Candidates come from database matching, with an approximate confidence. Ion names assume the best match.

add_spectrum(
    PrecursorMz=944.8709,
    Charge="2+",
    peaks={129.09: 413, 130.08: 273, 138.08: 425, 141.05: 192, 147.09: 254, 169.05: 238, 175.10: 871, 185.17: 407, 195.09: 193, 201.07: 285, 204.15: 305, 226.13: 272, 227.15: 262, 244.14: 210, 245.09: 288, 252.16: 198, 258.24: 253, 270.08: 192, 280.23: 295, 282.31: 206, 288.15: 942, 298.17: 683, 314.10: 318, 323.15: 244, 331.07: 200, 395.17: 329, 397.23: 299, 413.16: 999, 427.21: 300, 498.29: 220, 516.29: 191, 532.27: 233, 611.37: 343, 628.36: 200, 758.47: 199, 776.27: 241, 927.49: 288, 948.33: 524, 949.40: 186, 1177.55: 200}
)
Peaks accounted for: 175.10 (y1), 288.15 (y2), 532.27 (y4), 776.27 (y6), 948.33 (y8), 1177.55 (y10), 169.05 (b2), 298.17 (b3), 413.16 (b4), 395.17 (b4-H2O), 141.05 (a2), 270.08 (a3), 498.29 (a5), 949.40 (y8 isotope)
Best match: (pyro)-QGEDLADNDGDEDEDIR - confident
Elemental formula: C73H109N21O38; Error: +1.6 ppm; Share of listed intensity explained: 46%; Backbone bonds with an ion: 9 of 16; Protein: Neuroligin-3 (Nlgn3, Q8BYM5); Protein positions: 156-172; Precursor neutral mass: 1887.727 Da

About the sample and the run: The sample comes from Mus musculus. Run on Orbitrap Fusion Lumos. Fragment masses are of low resolution, good to about 0.5 m/z.